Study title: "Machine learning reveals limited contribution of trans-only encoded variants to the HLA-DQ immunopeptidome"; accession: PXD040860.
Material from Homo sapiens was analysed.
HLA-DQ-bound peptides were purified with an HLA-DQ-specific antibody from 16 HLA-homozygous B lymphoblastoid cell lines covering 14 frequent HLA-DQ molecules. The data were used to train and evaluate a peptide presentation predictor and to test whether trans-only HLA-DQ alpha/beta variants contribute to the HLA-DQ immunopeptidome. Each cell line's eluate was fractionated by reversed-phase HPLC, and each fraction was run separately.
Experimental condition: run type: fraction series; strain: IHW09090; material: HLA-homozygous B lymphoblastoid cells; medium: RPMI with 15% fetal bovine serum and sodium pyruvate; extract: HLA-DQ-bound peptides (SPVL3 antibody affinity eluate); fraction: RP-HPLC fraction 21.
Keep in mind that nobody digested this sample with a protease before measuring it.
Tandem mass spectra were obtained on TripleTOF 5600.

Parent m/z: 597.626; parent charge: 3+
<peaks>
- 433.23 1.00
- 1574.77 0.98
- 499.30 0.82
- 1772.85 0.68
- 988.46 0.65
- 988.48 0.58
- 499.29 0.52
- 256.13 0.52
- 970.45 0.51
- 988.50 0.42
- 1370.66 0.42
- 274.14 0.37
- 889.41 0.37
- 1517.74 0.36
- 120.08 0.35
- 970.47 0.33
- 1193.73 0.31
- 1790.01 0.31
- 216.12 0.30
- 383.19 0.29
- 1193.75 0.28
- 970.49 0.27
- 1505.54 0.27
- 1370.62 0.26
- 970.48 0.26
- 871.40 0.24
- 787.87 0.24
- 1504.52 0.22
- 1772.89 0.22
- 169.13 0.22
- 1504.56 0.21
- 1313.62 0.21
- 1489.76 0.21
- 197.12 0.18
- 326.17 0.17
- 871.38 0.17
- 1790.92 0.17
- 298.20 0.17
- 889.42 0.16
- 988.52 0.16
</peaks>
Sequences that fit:
1) VNWQHHSVPVEGFGPT - 90%
PTMs: none; Molecular formula: C82H115N23O23; Matched intensity: 35%; Backbone bonds with an ion: 6 of 15; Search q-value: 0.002; Order not fixed by the main ion series: V1-S7, P9-E11, P15-T16
Labelled peaks:
- 274.14: y3+
- 889.41: b7+
- 988.48: b8+
- 1313.62: b11+
- 1370.66: b12+
- 1517.74: b13+
- 1574.77: b14+
- 787.87: b14++
- 256.13: y3-H2O+
- 871.40: b7-H2O+
- 970.47: b8-H2O+
- 120.08: imm(F)